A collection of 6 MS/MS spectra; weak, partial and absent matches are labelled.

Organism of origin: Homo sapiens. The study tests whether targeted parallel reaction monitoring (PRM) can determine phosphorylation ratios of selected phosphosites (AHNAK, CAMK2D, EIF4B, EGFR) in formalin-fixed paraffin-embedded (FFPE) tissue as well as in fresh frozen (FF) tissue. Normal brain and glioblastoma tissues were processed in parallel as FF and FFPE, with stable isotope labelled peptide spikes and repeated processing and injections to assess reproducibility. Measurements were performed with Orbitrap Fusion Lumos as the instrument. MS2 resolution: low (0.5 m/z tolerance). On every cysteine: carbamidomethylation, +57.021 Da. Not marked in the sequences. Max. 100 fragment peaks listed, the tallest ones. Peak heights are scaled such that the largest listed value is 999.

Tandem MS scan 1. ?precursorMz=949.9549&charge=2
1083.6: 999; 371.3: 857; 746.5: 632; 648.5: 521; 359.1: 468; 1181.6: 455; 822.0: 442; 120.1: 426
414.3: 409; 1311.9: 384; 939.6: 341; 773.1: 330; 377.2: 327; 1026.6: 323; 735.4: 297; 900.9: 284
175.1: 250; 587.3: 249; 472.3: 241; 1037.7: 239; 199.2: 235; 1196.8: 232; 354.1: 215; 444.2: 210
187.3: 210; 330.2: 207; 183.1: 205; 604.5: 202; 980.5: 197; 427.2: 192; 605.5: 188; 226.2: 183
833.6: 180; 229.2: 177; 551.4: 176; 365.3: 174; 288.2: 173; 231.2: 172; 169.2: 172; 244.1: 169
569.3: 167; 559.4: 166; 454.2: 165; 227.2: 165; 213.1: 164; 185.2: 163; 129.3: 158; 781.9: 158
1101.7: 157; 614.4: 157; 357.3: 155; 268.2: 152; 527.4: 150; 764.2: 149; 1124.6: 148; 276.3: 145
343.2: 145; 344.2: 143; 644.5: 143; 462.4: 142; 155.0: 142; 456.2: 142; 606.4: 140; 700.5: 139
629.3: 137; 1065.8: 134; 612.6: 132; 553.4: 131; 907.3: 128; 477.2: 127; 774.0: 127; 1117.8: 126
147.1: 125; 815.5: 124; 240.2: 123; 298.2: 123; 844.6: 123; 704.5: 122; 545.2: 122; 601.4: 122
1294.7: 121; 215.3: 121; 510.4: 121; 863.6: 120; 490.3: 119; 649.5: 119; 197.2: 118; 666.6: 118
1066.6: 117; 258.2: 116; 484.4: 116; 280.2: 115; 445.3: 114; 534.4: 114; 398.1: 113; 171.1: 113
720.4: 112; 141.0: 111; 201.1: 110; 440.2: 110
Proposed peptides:
* AGFTIDLGSGFSPPT[+79.9663]PVR (confidence 0.95)
* AGFTIDLGSGFS[+79.9663]PPTPVR (confidence 0.05)
Localization is not certain.
Protein match: Armadillo repeat-containing X-linked protein 2 (ARMCX2, Q7L311); Species: Homo sapiens
Fragment ions (first sequence): 120.1 is Imm-F | 129.3 is b2+ | 175.1 is y1+ | 258.2 is b3-H2O+ | 276.3 is b3+ | 371.3 is y3+ | 377.2 is b4+ | 462.4 is a5+ | 472.3 is b5-H2O+ | 490.3 is b5+ | 551.4 is y5-H3PO4+ | 587.3 is b6-H2O+ | 648.5 is y6-H3PO4+ | 700.5 is b7-H2O+ | 735.4 is y7-H3PO4+ | 746.5 is y6+ | 815.5 is y7-H2O+ | 833.6 is y7+ | 844.6 is b9-H2O+ | 939.6 is y9-H3PO4+ | 980.5 is y8+ | 1026.6 is y10-H3PO4+ | 1037.7 is y9+ | 1083.6 is y11-H3PO4+ | 1124.6 is y10+ | 1181.6 is y11+ | 1196.8 is y12-H3PO4+ | 1294.7 is y12+

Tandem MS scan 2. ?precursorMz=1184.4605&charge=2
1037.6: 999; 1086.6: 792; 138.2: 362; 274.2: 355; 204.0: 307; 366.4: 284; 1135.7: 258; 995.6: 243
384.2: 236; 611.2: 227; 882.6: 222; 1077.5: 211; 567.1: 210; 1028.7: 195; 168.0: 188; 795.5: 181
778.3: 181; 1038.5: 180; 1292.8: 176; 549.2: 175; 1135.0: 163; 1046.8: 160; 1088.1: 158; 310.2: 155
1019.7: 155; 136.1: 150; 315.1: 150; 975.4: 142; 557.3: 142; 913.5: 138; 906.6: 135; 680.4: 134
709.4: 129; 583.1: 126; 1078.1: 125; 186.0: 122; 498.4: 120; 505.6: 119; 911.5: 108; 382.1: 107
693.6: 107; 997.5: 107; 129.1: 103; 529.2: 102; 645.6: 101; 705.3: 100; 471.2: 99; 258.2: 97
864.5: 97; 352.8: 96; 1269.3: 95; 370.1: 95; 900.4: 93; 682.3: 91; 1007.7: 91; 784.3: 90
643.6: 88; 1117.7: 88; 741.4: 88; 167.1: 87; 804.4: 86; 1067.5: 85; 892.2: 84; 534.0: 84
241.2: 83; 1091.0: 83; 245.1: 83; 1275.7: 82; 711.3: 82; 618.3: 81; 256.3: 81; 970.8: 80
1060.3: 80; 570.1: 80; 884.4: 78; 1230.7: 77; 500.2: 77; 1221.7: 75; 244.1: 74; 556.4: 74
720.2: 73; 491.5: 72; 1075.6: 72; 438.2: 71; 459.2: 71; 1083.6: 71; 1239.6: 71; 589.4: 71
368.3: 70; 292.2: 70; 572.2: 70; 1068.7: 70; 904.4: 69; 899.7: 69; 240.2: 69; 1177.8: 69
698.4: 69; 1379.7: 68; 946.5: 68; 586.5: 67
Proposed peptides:
* RTGS[+79.9663]NIS[+79.9663]GASS[+79.9663]DISLDEQYK (confidence 0.25)
* RTGS[+79.9663]NIS[+79.9663]GAS[+79.9663]SDISLDEQYK (confidence 0.20)
* RTGS[+79.9663]NISGAS[+79.9663]S[+79.9663]DISLDEQYK (confidence 0.15)
* RT[+79.9663]GSNIS[+79.9663]GASS[+79.9663]DISLDEQYK (confidence 0.10)
Localization is not certain.
Fragment ions (first sequence): 129.1 is a1+ or y1-H2O+ | 136.1 is Imm-Y | 240.2 is b2-H2O+ | 241.2 is b2-NH3+ | 258.2 is b2+ | 292.2 is y2-H2O+ | 310.2 is y2+ | 315.1 is b3+ | 384.2 is b4-H3PO4+ | 438.2 is y3+ | 682.3 is y5+ | 709.4 is b6+ | 795.5 is y6+ | 864.5 is y7-H2O+ | 882.6 is y7+ | 995.6 is y8+ | 1135.7 is p-H3PO4++

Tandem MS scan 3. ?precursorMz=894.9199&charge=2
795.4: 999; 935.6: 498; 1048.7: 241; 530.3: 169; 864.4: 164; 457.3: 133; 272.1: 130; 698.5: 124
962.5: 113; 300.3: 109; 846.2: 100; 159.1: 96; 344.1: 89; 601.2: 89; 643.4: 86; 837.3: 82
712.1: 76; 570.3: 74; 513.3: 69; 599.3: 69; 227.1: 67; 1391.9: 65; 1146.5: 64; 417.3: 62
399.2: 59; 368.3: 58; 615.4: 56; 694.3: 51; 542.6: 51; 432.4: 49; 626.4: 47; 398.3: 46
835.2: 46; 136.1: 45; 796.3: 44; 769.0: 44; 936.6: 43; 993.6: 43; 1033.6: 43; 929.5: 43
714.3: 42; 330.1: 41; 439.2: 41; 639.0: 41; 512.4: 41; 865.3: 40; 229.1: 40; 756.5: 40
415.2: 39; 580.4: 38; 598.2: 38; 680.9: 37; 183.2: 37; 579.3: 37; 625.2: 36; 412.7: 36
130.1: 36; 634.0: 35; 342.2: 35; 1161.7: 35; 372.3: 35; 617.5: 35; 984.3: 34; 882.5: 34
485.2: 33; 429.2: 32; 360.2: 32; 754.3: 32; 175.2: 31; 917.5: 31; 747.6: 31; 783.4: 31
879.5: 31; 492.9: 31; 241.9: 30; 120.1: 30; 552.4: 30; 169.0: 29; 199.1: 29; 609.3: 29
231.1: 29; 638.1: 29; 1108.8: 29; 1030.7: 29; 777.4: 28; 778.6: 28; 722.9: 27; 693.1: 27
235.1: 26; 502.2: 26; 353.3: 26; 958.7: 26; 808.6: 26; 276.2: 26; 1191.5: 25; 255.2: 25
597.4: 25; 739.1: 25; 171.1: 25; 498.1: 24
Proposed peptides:
* WLDDLLAS[+79.9663]PPPSGGGAR (confidence 0.99)
Protein match: 182 kDa tankyrase-1-binding protein (TNKS1BP1, Q9C0C2); Species: Homo sapiens
Fragment ions: 175.2 is y1+ | 229.1 is y2-NH3+ | 272.1 is a2+ | 300.3 is b2+ | 360.2 is y4+ | 399.2 is y5-H2O+ | 415.2 is b3+ | 417.3 is y5+ | 502.2 is a4+ | 512.4 is b4-H2O+ | 530.3 is b4+ | 601.2 is y7+ | 615.4 is a5+ | 643.4 is b5+ | 698.5 is y8+ | 756.5 is b6+ | 777.4 is y9-H2O+ | 795.4 is y9+ | 796.3 is y9+ isotope | 846.2 is p-H3PO4++ | 864.4 is y10-H3PO4+ | 865.3 is y10-H3PO4+ isotope | 935.6 is y11-H3PO4+ | 936.6 is y11-H3PO4+ isotope | 962.5 is y10+ | 993.6 is b9-H3PO4+ | 1033.6 is y11+ | 1048.7 is y12-H3PO4+ | 1146.5 is y12+ | 1161.7 is y13-H3PO4+

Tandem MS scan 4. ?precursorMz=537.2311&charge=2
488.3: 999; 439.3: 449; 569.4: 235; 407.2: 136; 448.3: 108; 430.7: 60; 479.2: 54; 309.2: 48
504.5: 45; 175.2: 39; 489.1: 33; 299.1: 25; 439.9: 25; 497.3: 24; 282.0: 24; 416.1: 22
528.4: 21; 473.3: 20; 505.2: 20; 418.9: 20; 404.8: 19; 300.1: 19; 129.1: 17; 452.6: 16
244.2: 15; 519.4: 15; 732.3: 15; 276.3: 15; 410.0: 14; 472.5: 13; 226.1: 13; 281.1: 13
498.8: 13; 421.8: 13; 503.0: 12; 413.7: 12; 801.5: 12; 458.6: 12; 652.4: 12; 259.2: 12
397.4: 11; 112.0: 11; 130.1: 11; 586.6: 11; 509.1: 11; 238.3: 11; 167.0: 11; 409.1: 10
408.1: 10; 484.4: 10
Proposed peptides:
* SSS[+79.9663]YVPEPK (confidence 0.55)
* S[+79.9663]SSYVPEPK (confidence 0.25)
* SS[+79.9663]SYVPEPK (confidence 0.15)
Localization is not certain.
Fragment ions (first sequence): 175.2 is b2+ | 407.2 is b4-H3PO4+ | 408.1 is b4-H3PO4+ isotope | 488.3 is p-H3PO4++ | 505.2 is b4+ | 528.4 is p-H2O++ | 569.4 is y5+

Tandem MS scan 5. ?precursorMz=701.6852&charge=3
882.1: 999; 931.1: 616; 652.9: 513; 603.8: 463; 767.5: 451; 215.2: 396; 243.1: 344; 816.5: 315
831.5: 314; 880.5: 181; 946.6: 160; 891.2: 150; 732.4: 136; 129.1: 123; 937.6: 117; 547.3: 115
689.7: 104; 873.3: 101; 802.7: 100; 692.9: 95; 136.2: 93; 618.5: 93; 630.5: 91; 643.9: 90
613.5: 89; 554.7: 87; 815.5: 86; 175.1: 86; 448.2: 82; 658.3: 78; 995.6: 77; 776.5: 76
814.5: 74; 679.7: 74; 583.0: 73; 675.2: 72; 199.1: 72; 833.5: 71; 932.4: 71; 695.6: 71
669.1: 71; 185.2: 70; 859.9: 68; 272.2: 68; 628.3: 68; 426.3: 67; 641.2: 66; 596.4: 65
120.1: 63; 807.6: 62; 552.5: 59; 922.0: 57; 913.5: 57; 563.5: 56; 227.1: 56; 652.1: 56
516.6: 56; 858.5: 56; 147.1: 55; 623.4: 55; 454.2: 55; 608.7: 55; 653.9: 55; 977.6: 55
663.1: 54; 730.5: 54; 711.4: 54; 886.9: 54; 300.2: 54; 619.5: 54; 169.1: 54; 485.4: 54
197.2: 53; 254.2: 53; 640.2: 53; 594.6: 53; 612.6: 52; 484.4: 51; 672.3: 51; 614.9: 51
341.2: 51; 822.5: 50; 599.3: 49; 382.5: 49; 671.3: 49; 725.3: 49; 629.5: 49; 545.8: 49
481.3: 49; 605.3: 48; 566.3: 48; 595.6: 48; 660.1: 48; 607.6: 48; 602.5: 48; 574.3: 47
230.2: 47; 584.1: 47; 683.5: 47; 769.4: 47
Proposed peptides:
* LETGAPRPPAT[+79.9663]VTNAVSWR (confidence 0.70)
* LETGAPRPPATVT[+79.9663]NAVSWR (confidence 0.25)
Localization is not certain.
Protein match: AP-1 complex subunit mu-1 (AP1M1, Q9BXS5); Species: Homo sapiens
Fragment ions (first sequence): 175.1 is y1+ | 215.2 is a2+ | 243.1 is b2+ | 448.2 is y3+ | 547.3 is y4+ | 618.5 is y5+ | 689.7 is y12++ | 732.4 is y6+ | 767.5 is y14-H3PO4++ or y13++ | 815.5 is y7-H2O+ | 816.5 is y14++ | 822.5 is b8+ | 831.5 is y16-H3PO4++ | 833.5 is y7+ | 880.5 is y16++ | 882.1 is y17-H3PO4++ | 931.1 is y17++ | 946.6 is y18-H3PO4++

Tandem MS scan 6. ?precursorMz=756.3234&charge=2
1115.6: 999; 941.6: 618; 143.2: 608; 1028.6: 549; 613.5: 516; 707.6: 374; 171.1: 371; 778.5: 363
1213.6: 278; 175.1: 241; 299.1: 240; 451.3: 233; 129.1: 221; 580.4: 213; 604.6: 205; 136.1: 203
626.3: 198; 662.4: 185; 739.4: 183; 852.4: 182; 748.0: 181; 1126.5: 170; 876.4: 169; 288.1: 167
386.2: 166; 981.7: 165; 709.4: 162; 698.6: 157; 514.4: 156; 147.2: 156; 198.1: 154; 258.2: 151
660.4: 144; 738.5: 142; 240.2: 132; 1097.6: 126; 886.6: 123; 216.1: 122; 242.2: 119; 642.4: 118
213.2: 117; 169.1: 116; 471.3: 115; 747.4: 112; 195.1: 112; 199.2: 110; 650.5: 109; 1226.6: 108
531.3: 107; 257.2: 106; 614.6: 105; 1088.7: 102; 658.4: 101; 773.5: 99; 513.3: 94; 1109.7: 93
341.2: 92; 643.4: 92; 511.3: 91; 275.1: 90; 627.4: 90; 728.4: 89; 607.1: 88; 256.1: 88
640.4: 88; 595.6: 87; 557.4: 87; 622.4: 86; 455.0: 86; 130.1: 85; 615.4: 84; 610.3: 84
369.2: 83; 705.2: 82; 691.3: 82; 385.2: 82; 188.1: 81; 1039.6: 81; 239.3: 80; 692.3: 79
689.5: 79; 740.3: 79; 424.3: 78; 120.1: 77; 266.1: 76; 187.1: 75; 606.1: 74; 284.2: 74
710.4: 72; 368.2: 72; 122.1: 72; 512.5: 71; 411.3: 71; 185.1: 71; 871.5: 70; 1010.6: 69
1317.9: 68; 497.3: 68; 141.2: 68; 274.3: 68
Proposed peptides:
* GLQSSYS[+79.9663]EEYLR (confidence 0.99)
Protein match: Receptor for retinol uptake STRA6 (STRA6, Q9BX79); Species: Homo sapiens
Fragment ions: 136.1 is Imm-Y | 143.2 is a2+ | 171.1 is b2+ | 175.1 is y1+ | 288.1 is y2+ | 299.1 is b3+ | 368.2 is b4-H2O+ | 369.2 is b4-NH3+ | 386.2 is b4+ | 451.3 is y3+ | 580.4 is y4+ | 707.6 is p-H3PO4++ | 709.4 is y5+ | 710.4 is y5+ isotope | 747.4 is p-H2O++ | 778.5 is y6-H3PO4+ | 876.4 is y6+ | 941.6 is y7-H3PO4+ | 1028.6 is y8-H3PO4+ | 1115.6 is y9-H3PO4+ | 1126.5 is y8+ or b10-H3PO4+ | 1213.6 is y9+